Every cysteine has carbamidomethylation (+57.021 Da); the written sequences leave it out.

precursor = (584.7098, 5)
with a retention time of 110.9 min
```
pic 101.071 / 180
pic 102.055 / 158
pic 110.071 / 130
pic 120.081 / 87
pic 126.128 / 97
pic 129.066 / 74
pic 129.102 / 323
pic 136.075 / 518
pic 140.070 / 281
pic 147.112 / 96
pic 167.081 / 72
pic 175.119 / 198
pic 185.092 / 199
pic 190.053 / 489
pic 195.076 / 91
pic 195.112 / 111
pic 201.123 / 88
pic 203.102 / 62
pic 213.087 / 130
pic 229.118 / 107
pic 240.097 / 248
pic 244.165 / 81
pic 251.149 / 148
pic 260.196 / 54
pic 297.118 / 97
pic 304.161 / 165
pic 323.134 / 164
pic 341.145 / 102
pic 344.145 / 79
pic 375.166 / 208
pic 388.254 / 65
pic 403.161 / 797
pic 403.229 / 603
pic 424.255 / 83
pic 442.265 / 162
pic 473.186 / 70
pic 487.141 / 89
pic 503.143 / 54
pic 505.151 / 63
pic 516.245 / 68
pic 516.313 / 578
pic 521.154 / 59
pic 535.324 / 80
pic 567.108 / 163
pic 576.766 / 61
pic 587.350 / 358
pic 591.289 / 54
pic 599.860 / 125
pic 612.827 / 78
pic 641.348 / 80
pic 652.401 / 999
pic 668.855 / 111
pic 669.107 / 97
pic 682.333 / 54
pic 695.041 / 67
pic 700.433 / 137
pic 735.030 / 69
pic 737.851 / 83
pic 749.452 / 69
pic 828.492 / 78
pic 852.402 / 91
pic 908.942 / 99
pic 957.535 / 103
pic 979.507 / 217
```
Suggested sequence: ETQLHLDDALRGQEDLKEQLAIVER, probability 90%
Calculated monoisotopic mass: 2918.5098 Da
Share of listed intensity explained: 32%
Species: Homo sapiens
Order not fixed by the main ion series: E1-D7, D8-D15, L16-K17
Fragment ions: 403.229 [y3+]; 516.313 [y4+]; 587.350 [y5+]; 175.119 [y1+]; 101.071 [imm(Q)]; 304.161 [y2+]; 102.055 [a1+]; 700.433 [y6+]; 213.087 [b2-H2O+]; 110.071 [imm(H)]; 599.860 [y10++]; 957.535 [y8+]; 341.145 [b3-H2O+]; 908.942 [b16-H2O++]; 852.402 [b15-H2O++]; 344.145 [int. LDD]; 828.492 [y7+]; 695.041 [y18+++]; 203.102 [a2+]; 591.289 [b5-H2O+]

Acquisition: The sample comes from Homo sapiens. Recorded for this sample: method: strong cation exchange fractionation; extract: strong cation exchange peptide fraction; fraction: SCX fraction 2. Enzyme: trypsin. Fragmented by HCD.